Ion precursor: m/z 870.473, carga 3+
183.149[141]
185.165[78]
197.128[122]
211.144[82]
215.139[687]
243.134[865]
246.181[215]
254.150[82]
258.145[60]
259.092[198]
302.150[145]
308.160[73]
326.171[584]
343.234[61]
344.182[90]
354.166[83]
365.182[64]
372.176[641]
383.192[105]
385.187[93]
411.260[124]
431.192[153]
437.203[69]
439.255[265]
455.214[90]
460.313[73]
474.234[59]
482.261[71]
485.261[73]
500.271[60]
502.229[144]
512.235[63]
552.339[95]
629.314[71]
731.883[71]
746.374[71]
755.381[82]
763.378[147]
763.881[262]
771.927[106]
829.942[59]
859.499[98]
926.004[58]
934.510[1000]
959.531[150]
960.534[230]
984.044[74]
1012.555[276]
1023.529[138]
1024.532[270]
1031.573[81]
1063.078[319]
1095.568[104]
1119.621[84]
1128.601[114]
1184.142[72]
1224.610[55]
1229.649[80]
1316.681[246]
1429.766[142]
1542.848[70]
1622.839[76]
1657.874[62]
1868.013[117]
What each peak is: y2 at 246.181; y4 at 460.313; y7 at 859.499; y10 at 1128.601; y11 at 1229.649; y12 at 1316.681; y13 at 1429.766; y14 at 1542.848; y14^2 at 771.927; y15 at 1657.874; y17 at 1868.013; y17^2 at 934.510; y18^2 at 984.044; y19^2 at 1012.555; y20^2 at 1063.078; y21^2 at 1119.621; y22^2 at 1184.142; b2 at 243.134; b3 at 372.176; b4 at 485.261; y17-NH3^2 at 926.004; b3-H2O at 354.166; a2 at 215.139; a3 at 344.182; int(PI-CO) at 183.149; int(VP) at 197.128; int(PI) at 211.144; int(GVP) at 254.150; int(TGV) at 258.145; int(EE) at 259.092; int(PID) at 326.171; int(PIDI) at 439.255; int(PIDII) at 552.339
Ranking:
1. IEELTGVPIDIISTGPDRNETIVK (near certain)
Mods: none
Elemental formula: C114H193N29O40
Theoretical neutral mass: 2608.3960 Da
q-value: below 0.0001
Organism: Aliivibrio salmonicida

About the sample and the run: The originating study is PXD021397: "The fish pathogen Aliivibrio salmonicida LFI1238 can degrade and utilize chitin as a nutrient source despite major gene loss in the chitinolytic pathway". Biological source: Aliivibrio salmonicida LFI1238. Conditions of this sample: strain: LFI1238; medium: minimal medium with 1% beta-chitin as sole carbon source; time: mid-exponential phase. Protease: trypsin. Instrument and fragmentation method: Q Exactive, HCD.